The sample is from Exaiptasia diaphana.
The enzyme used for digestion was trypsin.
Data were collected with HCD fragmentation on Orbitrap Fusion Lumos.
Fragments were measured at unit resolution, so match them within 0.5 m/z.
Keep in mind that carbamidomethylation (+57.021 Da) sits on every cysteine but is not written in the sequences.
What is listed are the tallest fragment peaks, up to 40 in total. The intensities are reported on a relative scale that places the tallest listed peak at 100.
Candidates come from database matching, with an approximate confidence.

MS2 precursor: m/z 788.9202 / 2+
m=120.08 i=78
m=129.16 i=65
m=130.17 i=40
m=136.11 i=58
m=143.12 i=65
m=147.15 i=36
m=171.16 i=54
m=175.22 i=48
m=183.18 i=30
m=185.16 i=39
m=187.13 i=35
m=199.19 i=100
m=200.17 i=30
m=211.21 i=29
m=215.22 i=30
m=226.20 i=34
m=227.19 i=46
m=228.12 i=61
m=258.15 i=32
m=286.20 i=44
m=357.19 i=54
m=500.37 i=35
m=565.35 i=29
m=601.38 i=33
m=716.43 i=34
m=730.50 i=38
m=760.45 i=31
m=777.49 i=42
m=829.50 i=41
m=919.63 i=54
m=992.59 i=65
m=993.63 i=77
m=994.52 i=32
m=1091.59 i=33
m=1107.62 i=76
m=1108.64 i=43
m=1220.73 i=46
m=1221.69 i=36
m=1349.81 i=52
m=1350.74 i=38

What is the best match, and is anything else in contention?
  VQELNSEVLNYLR, confident, 99%

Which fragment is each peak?
136.11: imm(Y), 175.22: y1, 211.21: b2-17, 228.12: b2, 357.19: b3, 565.35: y4, 777.49: y6, 993.63: y8, 994.52: y8+i, 1107.62: y9, 1108.64: y9+i, 1220.73: y10, 1221.69: y10+i, 1349.81: y11, 1350.74: y11+i

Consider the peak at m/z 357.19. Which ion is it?
The peak at m/z 357.19 belongs to b3, i.e. the first 3 residues (VQE), charge 1+.

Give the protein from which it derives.
WASH complex subunit strumpellin (A0A913X1Z8), residues 334 to 346.

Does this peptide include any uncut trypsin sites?
None present.

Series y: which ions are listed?
y1, y4, y6, y8, y9, y10 and y11.